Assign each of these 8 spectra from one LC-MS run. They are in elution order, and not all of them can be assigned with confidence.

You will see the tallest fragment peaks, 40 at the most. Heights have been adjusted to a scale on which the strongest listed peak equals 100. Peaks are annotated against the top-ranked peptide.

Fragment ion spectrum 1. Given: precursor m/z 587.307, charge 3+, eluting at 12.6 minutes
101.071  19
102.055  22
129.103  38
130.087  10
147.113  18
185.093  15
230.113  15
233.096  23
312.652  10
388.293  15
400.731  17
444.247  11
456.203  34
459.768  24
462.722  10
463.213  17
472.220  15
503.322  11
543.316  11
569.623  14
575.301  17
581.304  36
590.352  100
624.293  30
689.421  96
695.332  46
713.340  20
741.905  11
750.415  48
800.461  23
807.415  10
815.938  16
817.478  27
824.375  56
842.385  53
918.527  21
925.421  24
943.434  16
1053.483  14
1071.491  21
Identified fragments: 590.352 is y5 | 689.421 is y6 | 824.375 is b8-H2O | 842.385 is b8 | 750.415 is y14²⁺ | 695.332 is b7-H2O | 129.103 is y1-H2O | 581.304 is parent-H2O³⁺ | 456.203 is b4-H2O | 624.293 is b6-H2O | 817.478 is y7 | 459.768 is y8²⁺ | 925.421 is b9-H2O | 233.096 is a2 | 800.461 is y7-NH3 | 102.055 is a1 | 918.527 is y8 | 1071.491 is b10 | 713.340 is b7 | 101.071 is immonium Q | 147.113 is y1 | 400.731 is y7-NH3²⁺ | 463.213 is b9-H2O²⁺ | 815.938 is y15²⁺ | 943.434 is b9 | 388.293 is y3 | 472.220 is b9²⁺ | 230.113 is internal TQ | 1053.483 is b10-H2O | 444.247 is internal SDKI | 741.905 is y14-NH3²⁺ | 503.322 is y4 | 130.087 is y1-NH3 | 312.652 is b6-H2O²⁺
Sequence: EMGRPAAETQVSDKIK
Posterior probability: 0.99
Not ruled out: -
Modifications: none; Theoretical neutral mass: 1758.8934 Da

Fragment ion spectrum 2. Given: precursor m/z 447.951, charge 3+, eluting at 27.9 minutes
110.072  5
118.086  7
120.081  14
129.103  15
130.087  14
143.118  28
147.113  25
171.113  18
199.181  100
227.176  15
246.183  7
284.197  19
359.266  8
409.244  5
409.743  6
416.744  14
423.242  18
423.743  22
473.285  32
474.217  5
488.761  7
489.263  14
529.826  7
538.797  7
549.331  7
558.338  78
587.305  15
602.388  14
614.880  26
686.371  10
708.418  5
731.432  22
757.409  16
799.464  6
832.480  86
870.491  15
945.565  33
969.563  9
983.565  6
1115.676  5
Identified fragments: 199.181 is a2 | 832.480 is y7 | 558.338 is y10²⁺ | 945.565 is y8 | 473.285 is y8²⁺ | 143.118 is internal IG-CO | 614.880 is y11²⁺ | 147.113 is y1 | 731.432 is y6 | 284.197 is b3 | 171.113 is internal IG | 227.176 is b2 | 129.103 is y1-H2O | 602.388 is y5 | 416.744 is y7²⁺ | 130.087 is y1-NH3 | 359.266 is y3 | 246.183 is y2 | 529.826 is y9²⁺ | 549.331 is y10-H2O²⁺ | 474.217 is internal TEKD | 1115.676 is y10
Sequence: LIGLITEKDIVK
Posterior probability: 0.50
Not ruled out: LIGLLTEKDIVK, probability 0.50
Mass alone cannot separate the I and L versions.

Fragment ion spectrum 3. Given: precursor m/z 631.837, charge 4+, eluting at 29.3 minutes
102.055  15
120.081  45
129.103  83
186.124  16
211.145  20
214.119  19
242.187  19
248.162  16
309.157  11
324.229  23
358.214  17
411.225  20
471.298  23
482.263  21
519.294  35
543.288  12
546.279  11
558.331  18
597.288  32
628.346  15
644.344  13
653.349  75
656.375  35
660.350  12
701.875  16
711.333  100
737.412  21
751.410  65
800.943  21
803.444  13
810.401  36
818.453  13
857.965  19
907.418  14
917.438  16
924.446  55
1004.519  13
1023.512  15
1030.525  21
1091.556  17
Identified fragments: 711.333 is y6 | 129.103 is y1-H2O | 653.349 is b12²⁺ | 751.410 is b14²⁺ | 924.446 is y8 | 120.081 is immonium F | 810.401 is y7 | 597.288 is y5 | 1030.525 is b10 | 800.943 is b15²⁺ | 482.263 is y4 | 411.225 is y3 | 857.965 is b16²⁺ | 242.187 is b2 | 214.119 is internal VN | 248.162 is y2 | 917.438 is b9 | 186.124 is internal VN-CO | 701.875 is b13²⁺ | 102.055 is immonium E | 1023.512 is y9 | 907.418 is y8-NH3 | 644.344 is b12-H2O²⁺
Sequence: LKSMAEEGALKFPVVNVNDAYTK
Posterior probability: 0.75
Not ruled out: LKAM[Oxidation]AEEGALKFPVVNVNDAYTK, probability 0.25
More than one sequence is compatible with the scan.

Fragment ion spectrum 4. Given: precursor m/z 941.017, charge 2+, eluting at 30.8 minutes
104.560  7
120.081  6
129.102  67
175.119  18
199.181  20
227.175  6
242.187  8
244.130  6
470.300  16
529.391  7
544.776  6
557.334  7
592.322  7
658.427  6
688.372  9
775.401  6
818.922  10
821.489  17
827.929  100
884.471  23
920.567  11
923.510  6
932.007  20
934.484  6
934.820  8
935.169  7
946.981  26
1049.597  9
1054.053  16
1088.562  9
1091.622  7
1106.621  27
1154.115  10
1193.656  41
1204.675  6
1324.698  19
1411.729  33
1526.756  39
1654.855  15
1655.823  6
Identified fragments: 827.929 is y14²⁺ | 1193.656 is y10 | 1526.756 is y13 | 1411.729 is y12 | 1106.621 is y9 | 884.471 is y15²⁺ | 199.181 is a2 | 932.007 is parent-H2O²⁺ | 1324.698 is y11 | 175.119 is y1 | 821.489 is y6 | 470.300 is b4 | 1654.855 is y14 | 920.567 is y7 | 818.922 is y14-H2O²⁺ | 688.372 is b6 | 1049.597 is y8 | 242.187 is internal IK | 557.334 is b5 | 658.427 is y5 | 244.130 is internal KD | 775.401 is b7 | 227.175 is b2
Sequence: IIKDSMSGEVYELLKR
Posterior probability: 0.99
Not ruled out: -
Modifications: none; Theoretical neutral mass: 1880.0077 Da

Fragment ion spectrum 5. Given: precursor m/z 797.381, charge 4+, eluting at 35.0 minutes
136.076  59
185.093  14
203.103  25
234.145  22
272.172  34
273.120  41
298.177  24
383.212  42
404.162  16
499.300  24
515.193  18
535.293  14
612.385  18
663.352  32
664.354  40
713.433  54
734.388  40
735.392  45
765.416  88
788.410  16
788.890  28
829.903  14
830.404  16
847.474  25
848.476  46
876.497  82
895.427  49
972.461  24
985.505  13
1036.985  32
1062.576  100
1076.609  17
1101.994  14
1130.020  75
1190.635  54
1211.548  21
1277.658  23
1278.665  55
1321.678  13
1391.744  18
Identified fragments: 765.416 is y7 | 1130.020 is b20²⁺ | 136.076 is immonium Y | 895.427 is b15²⁺ | 383.212 is y7²⁺ | 1036.985 is b18²⁺ | 972.461 is b17²⁺ | 234.145 is y2 | 1211.548 is b21²⁺ | 830.404 is b14²⁺ isotope | 829.903 is b14²⁺ | 985.505 is y9
Sequence: WAEAMREISGRLEEMPGEEGYPAYLSSK
Posterior probability: 0.90
Not ruled out: -
Modifications: none; Theoretical neutral mass: 3185.4798 Da
Probably mixed in: TGNMQWYTINLPR (2+), giving 272.172 is y2 | 273.120 is b3 | 404.162 is b4 | 499.300 is y4 | 612.385 is y5 | 713.433 is y6 | 876.497 is y7 | 1062.576 is y8 | 1190.635 is y9 | 1321.678 is y10

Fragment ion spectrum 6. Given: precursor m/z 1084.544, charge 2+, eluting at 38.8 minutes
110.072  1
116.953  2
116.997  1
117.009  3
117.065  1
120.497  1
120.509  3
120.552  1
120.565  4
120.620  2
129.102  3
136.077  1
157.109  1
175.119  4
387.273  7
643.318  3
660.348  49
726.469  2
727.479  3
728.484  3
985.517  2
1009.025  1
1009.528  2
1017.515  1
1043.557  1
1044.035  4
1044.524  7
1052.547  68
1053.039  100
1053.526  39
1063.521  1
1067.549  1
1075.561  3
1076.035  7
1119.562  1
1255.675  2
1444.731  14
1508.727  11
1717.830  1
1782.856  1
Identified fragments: 660.348 is b5 | 1444.731 is y13-CH4SO | 1508.727 is y13 | 387.273 is y3 | 175.119 is y1 | 643.318 is b5-NH3 | 985.517 is b8 | 157.109 is y1-H2O | 1119.562 is y10-CH4SO
Sequence: RQFLDPVEM[Oxidation]AMFNADVIR
Posterior probability: 0.35
Not ruled out: RQFLDPVEMAM[Oxidation]FNADVIR, probability 0.20
The peaks do not settle the modification site.

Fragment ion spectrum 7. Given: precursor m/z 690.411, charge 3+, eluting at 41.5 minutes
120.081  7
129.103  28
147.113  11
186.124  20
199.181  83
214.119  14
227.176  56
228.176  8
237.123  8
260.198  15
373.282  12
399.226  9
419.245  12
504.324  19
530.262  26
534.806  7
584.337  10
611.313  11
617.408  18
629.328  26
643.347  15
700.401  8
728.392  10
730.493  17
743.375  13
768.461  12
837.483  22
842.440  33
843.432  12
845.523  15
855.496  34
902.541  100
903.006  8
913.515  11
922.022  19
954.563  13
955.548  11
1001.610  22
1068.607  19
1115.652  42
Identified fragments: 902.541 is y8 | 199.181 is a2 | 227.176 is b2 | 1115.652 is y10 | 855.496 is b8 | 129.103 is y1-H2O | 1001.610 is y9 | 837.483 is b8-H2O | 186.124 is internal VN-CO | 1068.607 is b10 | 922.022 is y17²⁺ | 504.324 is y4 | 617.408 is y5 | 730.493 is y6 | 845.523 is y7 | 260.198 is y2 | 214.119 is internal VN | 954.563 is b9 | 373.282 is y3 | 768.461 is b7 | 419.245 is b8-H2O²⁺ | 147.113 is y1 | 913.515 is y17-NH3²⁺ | 584.337 is b11²⁺ | 399.226 is internal GDIL | 534.806 is b10²⁺
Sequence: IIVKEGQSVNVGDILMIIK
Posterior probability: 0.99
Not ruled out: -
Modifications: none; Theoretical neutral mass: 2068.1966 Da

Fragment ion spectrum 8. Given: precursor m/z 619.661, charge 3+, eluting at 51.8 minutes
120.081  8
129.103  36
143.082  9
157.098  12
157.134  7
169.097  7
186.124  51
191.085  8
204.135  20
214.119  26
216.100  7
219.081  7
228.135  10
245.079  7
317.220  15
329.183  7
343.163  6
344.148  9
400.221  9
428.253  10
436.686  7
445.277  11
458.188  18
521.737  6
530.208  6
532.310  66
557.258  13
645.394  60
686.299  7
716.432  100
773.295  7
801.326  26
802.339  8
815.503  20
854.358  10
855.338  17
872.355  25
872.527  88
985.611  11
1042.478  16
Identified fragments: 716.432 is y7 | 872.527 is y9 | 532.310 is y5 | 645.394 is y6 | 186.124 is a2 | 129.103 is y1-H2O | 214.119 is b2 | 801.326 is b7 | 872.355 is b8 | 815.503 is y8 | 204.135 is y2 | 458.188 is b4 | 855.338 is b8-NH3 | 1042.478 is b10 | 317.220 is y3 | 557.258 is b5 | 157.098 is internal GV | 985.611 is y10 | 445.277 is y4 | 428.253 is y4-NH3 | 854.358 is b8-H2O | 228.135 is internal GVA | 400.221 is internal AISQ | 344.148 is internal VED | 686.299 is b6 | 245.079 is internal ED | 329.183 is internal ISQ | 216.100 is internal SQ | 343.163 is b3
Sequence: NVEDVEDAIGVAISQIGK
Posterior probability: 0.99
Not ruled out: -
Modifications: none; Theoretical neutral mass: 1855.9527 Da

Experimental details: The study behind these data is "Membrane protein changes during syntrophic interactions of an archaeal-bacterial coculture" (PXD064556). Organisms in this study: Nitratidesulfovibrio vulgaris str. Hildenborough and Methanococcus maripaludis S2. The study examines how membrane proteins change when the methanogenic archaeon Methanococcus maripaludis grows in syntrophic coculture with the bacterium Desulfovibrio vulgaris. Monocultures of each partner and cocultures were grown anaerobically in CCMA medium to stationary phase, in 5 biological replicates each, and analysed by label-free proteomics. Conditions of this sample: treatment: monoculture; material: whole cells; medium: CCMA medium, anaerobic, 37 °C; time: stationary phase. The digest was prepared with trypsin. The spectra come from Orbitrap Exploris 480, and fragmentation was by HCD.